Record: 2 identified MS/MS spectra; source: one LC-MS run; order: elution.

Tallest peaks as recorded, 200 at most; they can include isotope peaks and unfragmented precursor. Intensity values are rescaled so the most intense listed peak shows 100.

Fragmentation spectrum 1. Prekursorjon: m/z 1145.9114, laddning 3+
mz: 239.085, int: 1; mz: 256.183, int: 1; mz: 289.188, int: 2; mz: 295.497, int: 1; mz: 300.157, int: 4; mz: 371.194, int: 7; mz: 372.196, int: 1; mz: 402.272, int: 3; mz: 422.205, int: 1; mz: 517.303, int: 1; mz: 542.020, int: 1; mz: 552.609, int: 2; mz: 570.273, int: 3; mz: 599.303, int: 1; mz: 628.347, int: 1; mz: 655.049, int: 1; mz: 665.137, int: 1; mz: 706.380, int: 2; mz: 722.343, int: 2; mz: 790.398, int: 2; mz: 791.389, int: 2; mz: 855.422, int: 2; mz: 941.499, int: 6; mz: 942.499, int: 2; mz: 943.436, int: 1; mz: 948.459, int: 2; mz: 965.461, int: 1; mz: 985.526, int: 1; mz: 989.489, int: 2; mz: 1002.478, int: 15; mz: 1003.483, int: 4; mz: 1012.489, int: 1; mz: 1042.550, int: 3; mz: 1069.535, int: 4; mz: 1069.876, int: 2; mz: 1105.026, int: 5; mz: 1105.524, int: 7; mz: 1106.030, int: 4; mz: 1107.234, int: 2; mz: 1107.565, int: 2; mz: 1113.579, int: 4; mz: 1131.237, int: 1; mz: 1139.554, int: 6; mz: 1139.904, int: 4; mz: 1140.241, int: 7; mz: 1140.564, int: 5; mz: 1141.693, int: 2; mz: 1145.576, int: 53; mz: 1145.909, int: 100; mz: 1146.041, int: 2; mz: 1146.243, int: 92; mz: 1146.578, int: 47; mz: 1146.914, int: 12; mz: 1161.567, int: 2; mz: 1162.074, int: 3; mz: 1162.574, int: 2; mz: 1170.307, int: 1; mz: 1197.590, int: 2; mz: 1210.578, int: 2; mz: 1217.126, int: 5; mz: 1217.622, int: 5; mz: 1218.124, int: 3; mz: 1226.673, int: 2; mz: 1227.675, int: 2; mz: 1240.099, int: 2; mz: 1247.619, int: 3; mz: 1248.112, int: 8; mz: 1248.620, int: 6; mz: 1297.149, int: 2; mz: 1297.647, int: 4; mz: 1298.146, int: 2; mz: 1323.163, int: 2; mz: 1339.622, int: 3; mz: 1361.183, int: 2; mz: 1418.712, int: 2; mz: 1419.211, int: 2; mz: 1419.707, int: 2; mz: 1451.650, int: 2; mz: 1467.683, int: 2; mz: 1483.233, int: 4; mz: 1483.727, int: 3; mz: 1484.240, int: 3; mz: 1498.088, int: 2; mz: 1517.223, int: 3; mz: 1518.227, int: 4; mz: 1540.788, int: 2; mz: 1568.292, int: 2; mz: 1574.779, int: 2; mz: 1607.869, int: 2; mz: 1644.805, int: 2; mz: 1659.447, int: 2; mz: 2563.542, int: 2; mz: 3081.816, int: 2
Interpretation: DLAAVEDKVTALGQESAQLQEAYPDSADDIAAK with an M+3 precursor
ID confidence: 0.85
Also possible: something else, 0.15
Peak annotations:
y10 1002.478
b4 371.194
b9 941.499
y10 isotope 1003.483
b3 300.157
b11 1113.579
b10 1042.550
y4 402.272
b15 1540.788
y8 790.398
b12 isotope 1227.675
b9 isotope 942.499
y3 289.188
b12 1226.673
b14++ 706.380
b4 isotope 372.196
b6 599.303
y5 517.303

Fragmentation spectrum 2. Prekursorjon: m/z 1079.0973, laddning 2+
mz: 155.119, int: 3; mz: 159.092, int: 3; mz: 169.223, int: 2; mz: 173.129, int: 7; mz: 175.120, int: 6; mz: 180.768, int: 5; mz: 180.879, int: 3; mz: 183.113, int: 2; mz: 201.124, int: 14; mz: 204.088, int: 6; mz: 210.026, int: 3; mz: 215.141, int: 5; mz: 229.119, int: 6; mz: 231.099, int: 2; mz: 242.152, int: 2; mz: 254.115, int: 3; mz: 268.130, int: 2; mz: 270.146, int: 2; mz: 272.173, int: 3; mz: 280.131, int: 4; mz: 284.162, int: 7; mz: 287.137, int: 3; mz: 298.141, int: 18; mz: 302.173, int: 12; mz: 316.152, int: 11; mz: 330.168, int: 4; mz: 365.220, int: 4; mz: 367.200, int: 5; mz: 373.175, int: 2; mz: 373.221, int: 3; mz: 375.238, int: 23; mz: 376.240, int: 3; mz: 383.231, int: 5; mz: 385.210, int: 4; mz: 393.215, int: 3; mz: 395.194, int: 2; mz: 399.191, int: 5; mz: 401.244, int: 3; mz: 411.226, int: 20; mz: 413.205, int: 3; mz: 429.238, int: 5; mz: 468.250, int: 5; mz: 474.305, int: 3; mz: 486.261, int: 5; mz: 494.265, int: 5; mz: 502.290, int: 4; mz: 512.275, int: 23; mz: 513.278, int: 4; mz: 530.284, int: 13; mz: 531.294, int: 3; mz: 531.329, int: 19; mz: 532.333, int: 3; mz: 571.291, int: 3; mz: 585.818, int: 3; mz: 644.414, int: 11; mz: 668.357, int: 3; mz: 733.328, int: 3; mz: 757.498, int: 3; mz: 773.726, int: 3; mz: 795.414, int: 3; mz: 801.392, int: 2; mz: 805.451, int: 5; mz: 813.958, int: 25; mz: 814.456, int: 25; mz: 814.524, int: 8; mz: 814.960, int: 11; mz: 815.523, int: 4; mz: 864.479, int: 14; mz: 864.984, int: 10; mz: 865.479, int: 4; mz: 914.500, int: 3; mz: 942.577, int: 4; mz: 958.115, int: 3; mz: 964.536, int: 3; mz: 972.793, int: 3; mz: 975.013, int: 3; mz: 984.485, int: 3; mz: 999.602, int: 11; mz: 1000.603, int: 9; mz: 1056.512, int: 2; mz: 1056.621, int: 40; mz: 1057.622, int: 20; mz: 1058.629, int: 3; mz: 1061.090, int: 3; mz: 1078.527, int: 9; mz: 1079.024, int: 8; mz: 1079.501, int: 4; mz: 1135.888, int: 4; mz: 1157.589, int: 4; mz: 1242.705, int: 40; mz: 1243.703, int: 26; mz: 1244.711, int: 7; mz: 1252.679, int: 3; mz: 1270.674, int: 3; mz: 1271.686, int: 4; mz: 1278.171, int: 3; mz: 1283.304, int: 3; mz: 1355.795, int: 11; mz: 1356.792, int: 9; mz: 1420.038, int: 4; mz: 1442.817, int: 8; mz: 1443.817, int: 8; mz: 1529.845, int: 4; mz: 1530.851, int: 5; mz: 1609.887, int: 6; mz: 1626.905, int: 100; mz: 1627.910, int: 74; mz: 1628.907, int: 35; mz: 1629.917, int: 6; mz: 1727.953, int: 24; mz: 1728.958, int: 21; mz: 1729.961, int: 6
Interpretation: EVSITPSSLWGGQGLLGVSIR with an M+1 precursor
ID confidence: 0.99
Peak annotations:
y16 1626.905
y16 isotope 1627.910
y11 1056.621
y12 1242.705
y16 2nd isotope 1628.907
y12 isotope 1243.703
y16++ isotope 814.456
y16++ 813.958
y17 1727.953
b5-H2O 512.275
y3 375.238
y17 isotope 1728.958
y11 isotope 1057.622
b4-H2O 411.226
y5 531.329
b3-H2O 298.141
y17++ 864.479
a2 201.124
b5 530.284
int(SIT) 302.173
b3 316.152
y13 1355.795
y16++ 2nd isotope 814.960
y10 999.602
y6 644.414
y17++ isotope 864.984
y13 isotope 1356.792
y10 isotope 1000.603
y8 814.524
y14 isotope 1443.817
y14 1442.817
int(SIT-H2O) 284.162
y12 2nd isotope 1244.711
y1 175.120
y17 2nd isotope 1729.961
y16 3rd isotope 1629.917
y16-NH3 1609.887
b2 229.119
b4 429.238
y15 isotope 1530.851
int(IT) 215.141
y16-NH3++ 805.451
a5 502.290
y9 942.577
y17++ 2nd isotope 865.479
b5-H2O isotope 513.278
int(PSSL) 385.210
b11 1157.589
y15 1529.845
y8 isotope 815.523
imm W 159.092
y4 474.305
y5 isotope 532.333
y11 2nd isotope 1058.629
y19++ 964.536
y7 757.498
y3 isotope 376.240
int(PSSLW) 571.291
a4 401.244
int(TPSS) 373.175

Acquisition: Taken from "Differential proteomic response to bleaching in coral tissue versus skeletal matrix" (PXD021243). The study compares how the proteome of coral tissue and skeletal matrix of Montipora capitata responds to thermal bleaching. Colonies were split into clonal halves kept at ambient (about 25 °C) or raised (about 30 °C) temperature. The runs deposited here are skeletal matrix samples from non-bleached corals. Conditions of this sample: organism: Montipora capitata; material: skeletal matrix; treatment: non-bleached. The proteins underwent trypsin digestion. Mass spectrometer Q Exactive, fragmentation HCD.